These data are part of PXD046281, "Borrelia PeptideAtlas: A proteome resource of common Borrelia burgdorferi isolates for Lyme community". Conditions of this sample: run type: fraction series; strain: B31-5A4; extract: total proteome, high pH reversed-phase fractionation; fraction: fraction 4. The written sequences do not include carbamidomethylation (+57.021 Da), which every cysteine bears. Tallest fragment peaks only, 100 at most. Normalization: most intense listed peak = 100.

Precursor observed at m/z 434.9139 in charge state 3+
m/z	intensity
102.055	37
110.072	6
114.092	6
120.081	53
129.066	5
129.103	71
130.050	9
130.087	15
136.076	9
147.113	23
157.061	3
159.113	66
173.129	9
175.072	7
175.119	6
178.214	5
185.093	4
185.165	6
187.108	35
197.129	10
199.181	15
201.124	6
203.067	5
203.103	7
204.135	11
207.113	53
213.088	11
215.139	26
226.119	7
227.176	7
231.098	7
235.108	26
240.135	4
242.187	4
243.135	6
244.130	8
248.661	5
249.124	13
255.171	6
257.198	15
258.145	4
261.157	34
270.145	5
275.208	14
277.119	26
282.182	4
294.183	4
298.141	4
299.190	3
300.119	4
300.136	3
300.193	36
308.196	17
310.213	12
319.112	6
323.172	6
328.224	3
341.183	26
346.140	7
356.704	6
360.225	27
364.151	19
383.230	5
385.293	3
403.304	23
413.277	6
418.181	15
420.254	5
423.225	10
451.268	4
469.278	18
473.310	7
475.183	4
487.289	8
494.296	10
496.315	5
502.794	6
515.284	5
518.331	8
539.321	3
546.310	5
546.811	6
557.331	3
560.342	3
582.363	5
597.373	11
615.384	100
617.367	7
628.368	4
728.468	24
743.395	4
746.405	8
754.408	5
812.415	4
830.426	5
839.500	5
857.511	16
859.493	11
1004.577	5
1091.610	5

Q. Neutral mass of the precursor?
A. Computed: 1301.720 Da. Method: (m/z − 1.00728) × 3.

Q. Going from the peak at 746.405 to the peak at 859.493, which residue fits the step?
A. Taking the difference yields 113.088, in agreement with leucine or isoleucine (L/I), residue mass 113.084.

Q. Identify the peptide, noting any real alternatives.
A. N[Deamidated]SIKLEGSLVGGK
How sure: secure, 99%
Alternative assignments: none found

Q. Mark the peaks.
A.
147.113: y1+
204.135: y2+
261.157: y3+
360.225: y4+
473.310: y5+
560.342: y6+
617.367: y7+
746.405: y8+
859.493: y9+
494.296: y10++
203.067: b2+
557.331: b5+
743.395: b7+
830.426: b8+
129.103: y1-H2O+
130.087: y1-NH3+
187.108: y2-NH3+
244.130: y3-NH3+
298.141: b3-H2O+
539.321: b5-H2O+
812.415: b8-H2O+
175.072: a2+
102.055: imm E

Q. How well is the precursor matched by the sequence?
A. The computed m/z is 434.9136; the error is therefore +0.6 ppm.

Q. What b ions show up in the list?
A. b2, b5, b7 and b8.

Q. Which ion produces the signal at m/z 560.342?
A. Peak m/z 560.342 -> y6+: the last 6 residues (SLVGGK), charge 1+.

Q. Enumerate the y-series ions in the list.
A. y1, y2, y3, y4, y5, y6, y7, y8, y9 and y10.